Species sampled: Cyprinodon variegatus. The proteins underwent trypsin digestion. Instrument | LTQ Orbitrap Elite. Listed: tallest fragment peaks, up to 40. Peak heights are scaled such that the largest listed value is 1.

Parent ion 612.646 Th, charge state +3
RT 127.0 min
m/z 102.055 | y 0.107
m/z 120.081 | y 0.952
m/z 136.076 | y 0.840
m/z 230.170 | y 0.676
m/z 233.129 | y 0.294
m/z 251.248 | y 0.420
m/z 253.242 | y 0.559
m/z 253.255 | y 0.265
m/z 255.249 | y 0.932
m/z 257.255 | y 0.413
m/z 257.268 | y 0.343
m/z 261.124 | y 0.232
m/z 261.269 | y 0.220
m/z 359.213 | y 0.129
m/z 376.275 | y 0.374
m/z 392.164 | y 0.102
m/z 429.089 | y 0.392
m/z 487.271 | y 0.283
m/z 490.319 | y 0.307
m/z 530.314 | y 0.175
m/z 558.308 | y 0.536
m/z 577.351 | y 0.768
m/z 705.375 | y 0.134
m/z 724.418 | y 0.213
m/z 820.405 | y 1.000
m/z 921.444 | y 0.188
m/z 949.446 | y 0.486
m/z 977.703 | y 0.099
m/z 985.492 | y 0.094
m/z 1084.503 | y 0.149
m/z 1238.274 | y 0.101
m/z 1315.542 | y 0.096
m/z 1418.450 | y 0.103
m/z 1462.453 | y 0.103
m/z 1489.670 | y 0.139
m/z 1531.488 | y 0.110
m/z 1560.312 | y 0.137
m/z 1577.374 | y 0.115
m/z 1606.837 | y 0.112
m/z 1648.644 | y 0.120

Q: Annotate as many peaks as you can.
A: y1 +K[TMT6plex] at 376.275; y2 +N at 490.319; y3 +S at 577.351; y4 +F at 724.418; b1 +[TMT6plex]-E at 359.213; b3 +AG at 487.271; b4 +A at 558.308; b5 +F at 705.375; b6 +D at 820.405; b7 +E at 949.446; a4 at 530.314; immonium E at 102.055; immonium F at 120.081; immonium Y at 136.076; intact tag at 230.170

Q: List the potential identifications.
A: [TMT6plex]-EAGAFDEYFSNK[TMT6plex], probability 99%

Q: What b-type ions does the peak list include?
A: b1, b3, b4, b5, b6 and b7.

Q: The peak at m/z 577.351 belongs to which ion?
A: m/z 577.351 is assigned as y3, that is, the last 3 residues (SNK), charge 1+.

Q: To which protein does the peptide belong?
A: DAB adaptor protein 2 (A0A3Q2FBV8), residues 645 to 656 (other genes whose proteins hold it: 1).

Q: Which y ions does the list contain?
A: y1, y2, y3 and y4.